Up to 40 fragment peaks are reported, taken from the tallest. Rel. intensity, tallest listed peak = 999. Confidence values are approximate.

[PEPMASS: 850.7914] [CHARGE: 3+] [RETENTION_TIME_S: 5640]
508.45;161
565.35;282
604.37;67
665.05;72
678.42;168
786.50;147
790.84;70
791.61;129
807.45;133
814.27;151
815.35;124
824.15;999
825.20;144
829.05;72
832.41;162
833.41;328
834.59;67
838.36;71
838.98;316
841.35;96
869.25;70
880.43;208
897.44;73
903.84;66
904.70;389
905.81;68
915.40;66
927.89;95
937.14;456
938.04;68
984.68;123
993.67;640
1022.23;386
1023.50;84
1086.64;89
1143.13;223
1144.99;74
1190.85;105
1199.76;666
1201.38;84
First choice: VATAQDDITGDGTTSNVLIIGELLK(+6)
Assignment confidence: 90%
Mods: a heavy SILAC label on K25 | Formula: C103[13C]6H186N28O41 | Error: -0.3 ppm | Matched intensity: 74% | Backbone bonds with an ion: 10 of 24 | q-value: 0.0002 | Protein: T-complex protein 1 subunit zeta (Cct6a, P80317) | Protein's organism: Mus musculus | Stretches of unproven order: V1-I8, G10-V17
Peaks accounted for:
| m/z | ion |
|---|---|
| 508.45 | y4+ |
| 565.35 | y5+ |
| 665.05 | b14-H2O++ |
| 678.42 | y6+ |
| 786.50 | a8+ |
| 791.61 | y7+ |
| 814.27 | b8+ |
| 824.15 | b17++ |
| 869.25 | y17++ |
| 880.43 | b18++ |
| 897.44 | b9-H2O+ |
| 904.70 | y8+ |
| 905.81 | y8+ isotope |
| 915.40 | b9+ |
| 927.89 | b19-H2O++ |
| 937.14 | b19++ |
| 984.68 | b20-H2O++ |
| 993.67 | b20++ |
| 1022.23 | b21++ |
| 1086.64 | b22++ |
| 1143.13 | b23++ |
| 1190.85 | y23++ or b24-H2O++ |
| 1199.76 | b24++ |

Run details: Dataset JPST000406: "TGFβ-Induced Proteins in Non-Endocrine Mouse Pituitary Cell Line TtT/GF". The sample comes from Mus musculus. TtT/GF cells SILAC-labelled (light Arg/Lys vs 13C6 Arg/Lys); vehicle (light) mixed with TGFβ or SB431542 (heavy) samples; proteins fractionated into about 24 fractions; LC-MS/MS on LTQ Orbitrap. Recorded for this sample: strain: TtT/GF; material: cultured cells; silac mix: vehicle (light) and SB431542 TGFβ receptor I inhibitor (heavy); fraction: fraction 2. Protease used: trypsin. Instrument: LTQ Orbitrap. Low-resolution MS/MS; allow 0.5 m/z on fragment masses.